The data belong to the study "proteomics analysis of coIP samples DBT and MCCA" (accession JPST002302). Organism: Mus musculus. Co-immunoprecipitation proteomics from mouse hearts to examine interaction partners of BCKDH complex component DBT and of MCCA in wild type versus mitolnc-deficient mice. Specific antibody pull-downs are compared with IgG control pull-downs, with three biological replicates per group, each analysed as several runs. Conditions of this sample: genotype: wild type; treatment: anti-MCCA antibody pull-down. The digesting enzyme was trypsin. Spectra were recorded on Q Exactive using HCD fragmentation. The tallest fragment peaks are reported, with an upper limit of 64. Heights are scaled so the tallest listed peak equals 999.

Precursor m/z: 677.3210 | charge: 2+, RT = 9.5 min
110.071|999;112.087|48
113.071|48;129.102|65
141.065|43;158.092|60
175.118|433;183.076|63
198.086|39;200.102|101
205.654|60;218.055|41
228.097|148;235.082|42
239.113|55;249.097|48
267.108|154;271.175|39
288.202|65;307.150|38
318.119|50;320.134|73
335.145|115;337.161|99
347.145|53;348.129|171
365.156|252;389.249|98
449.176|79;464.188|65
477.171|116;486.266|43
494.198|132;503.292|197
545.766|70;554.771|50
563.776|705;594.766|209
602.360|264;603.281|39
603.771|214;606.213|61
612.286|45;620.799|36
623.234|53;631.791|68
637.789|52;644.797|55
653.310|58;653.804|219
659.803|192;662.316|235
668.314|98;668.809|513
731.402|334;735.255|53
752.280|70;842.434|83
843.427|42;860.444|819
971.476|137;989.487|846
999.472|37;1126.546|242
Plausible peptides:
* (+26)-SNHEEEVNTLR (probable, 90%)
Calculated mass: 1352.6321 Da
Matched intensity: 77%
Fragment ions: {"imm. H": 110.071, "imm. R-NH3": 112.087, "y1-NH3": 158.092, "y1": 175.118, "a2": 200.102, "b2": 228.097, "internal HE-CO": 239.113, "internal HE-H2O": 249.097, "internal HE": 267.108, "y2-NH3": 271.175, "y2": 288.202, "a3": 337.161, "b3-H2O": 347.145, "b3-NH3": 348.129, "b3": 365.156, "y3": 389.249, "b4-NH3": 477.171, "y4-NH3": 486.266, "b4": 494.198, "y4": 503.292, "y9-H2O 2+": 554.771, "y9 2+": 563.776, "y5": 602.360, "b5-NH3": 606.213, "y10-NH3 2+": 612.286, "y10 2+": 620.799, "b5": 623.234, "parent-H2O 2+": 668.314, "parent-NH3 2+": 668.809, "y6": 731.402, "b6-NH3": 735.255, "b6": 752.280, "y7-H2O": 842.434, "y7": 860.444, "y8-H2O": 971.476, "y8": 989.487, "y9": 1126.546}